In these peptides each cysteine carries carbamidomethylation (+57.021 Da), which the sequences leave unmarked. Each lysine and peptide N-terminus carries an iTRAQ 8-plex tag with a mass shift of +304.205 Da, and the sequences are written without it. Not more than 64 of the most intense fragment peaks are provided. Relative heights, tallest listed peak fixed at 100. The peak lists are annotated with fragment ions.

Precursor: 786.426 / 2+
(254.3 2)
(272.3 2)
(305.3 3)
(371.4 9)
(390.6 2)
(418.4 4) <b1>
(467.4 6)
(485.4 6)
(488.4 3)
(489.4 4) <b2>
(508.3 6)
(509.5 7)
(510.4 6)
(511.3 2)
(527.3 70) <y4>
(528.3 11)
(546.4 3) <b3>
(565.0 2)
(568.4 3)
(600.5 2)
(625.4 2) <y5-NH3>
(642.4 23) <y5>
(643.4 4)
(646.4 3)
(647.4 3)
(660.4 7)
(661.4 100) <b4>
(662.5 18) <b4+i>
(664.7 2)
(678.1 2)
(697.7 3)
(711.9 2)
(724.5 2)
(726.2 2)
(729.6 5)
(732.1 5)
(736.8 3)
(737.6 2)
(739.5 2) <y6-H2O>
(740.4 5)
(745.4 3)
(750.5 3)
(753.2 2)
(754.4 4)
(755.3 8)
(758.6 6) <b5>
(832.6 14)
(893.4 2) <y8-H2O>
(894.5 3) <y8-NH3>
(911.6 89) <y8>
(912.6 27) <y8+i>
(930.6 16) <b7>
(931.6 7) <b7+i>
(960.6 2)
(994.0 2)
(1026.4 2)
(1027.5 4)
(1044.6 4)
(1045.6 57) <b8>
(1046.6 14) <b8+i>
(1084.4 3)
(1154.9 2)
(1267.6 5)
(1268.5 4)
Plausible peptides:
* LAGDPGDDPRVR, confident, 99%
Mods: only the fixed ones | Matched intensity: 71% | Cleavages seen: 7 of 11 | Residues the ladder does not order: G6-D7, P9-R12

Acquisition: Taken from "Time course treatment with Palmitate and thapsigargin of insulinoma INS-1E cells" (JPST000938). Derived from Rattus rattus. Sample details: material: INS-1E insulinoma cells; strain: INS-1E. Digested with trypsin. Which instrument and fragmentation? LTQ Orbitrap Velos and CID. Fragment tolerance: 0.5 m/z.